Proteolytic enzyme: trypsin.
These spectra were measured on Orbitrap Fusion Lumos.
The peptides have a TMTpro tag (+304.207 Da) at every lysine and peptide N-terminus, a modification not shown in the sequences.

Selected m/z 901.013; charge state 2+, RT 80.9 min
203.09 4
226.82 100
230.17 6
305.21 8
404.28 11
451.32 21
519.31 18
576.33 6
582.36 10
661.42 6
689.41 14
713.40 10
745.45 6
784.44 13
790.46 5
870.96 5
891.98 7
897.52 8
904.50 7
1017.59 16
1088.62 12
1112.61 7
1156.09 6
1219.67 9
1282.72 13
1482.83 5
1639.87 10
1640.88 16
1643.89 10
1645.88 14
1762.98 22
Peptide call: VN[+0.9840]GITNLAMMK (99%)
Mods: deamidation on N2; Calculated monoisotopic mass: 1800.0135 Da; Explained intensity: 47%; Protein: Adenylosuccinate synthetase (purA, Q6MN06)
Fragment ions: 451.32 = y1, 582.36 = y2, 713.40 = y3, 784.44 = y4, 897.52 = y5, 1112.61 = y7, 1282.72 = y9, 404.28 = b1, 519.31 = b2, 576.33 = b3, 689.41 = b4, 790.46 = b5, 904.50 = b6, 1017.59 = b7, 1088.62 = b8, 1219.67 = b9, 661.42 = a4, 305.21 = tag ion